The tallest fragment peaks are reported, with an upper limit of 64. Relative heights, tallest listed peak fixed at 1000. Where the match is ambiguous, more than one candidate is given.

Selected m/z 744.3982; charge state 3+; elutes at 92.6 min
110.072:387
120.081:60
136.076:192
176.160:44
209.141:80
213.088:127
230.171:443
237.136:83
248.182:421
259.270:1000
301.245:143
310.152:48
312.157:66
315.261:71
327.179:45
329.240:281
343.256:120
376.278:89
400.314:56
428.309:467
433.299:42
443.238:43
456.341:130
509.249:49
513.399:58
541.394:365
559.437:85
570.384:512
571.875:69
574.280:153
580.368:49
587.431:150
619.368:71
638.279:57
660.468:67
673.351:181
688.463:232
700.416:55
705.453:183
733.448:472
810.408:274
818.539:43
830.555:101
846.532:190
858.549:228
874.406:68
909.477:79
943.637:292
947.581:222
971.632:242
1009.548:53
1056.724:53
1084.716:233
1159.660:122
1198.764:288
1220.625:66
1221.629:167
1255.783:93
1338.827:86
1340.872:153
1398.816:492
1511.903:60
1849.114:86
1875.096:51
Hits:
#1 (tmt)-LLNYITPDVVHVMM(ox)QGR [tentative, 50%]
#2 (tmt)-LLNYITPDVVHVM(ox)MQGR [tentative, 50%]
Localization is not certain.
Source protein: Vegetative protein 296 (sufC, P80866) | Protein positions: 209-225 | Species: Bacillus subtilis | Precursor neutral mass: 2230.173 Da
Identified fragments for the first candidate:
638.28  y5+
874.41  y7+
343.26  b1+
456.34  b2+
570.38  b3+
733.45  b4+
846.53  b5+
947.58  b6+
1159.66  b8+
443.24  y4-CH4SO+
574.28  y5-CH4SO+
673.35  y6-CH4SO+
810.41  y7-CH4SO+
909.48  y8-CH4SO+
1220.63  y11-CH4SO+
315.26  a1+
705.45  a4+
818.54  a5+
312.16  int. PDV
110.07  immonium H
136.08  immonium Y
230.17  cleaved tag

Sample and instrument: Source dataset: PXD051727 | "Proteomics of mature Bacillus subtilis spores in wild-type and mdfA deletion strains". Sampled organism(s): Bacillus subtilis PY79. Sample conditions: strain: PY79; material: mature spores; extract: high pH reversed-phase peptide fraction; fraction: 8. Protease for the digest: trypsin. Acquired on Orbitrap Fusion.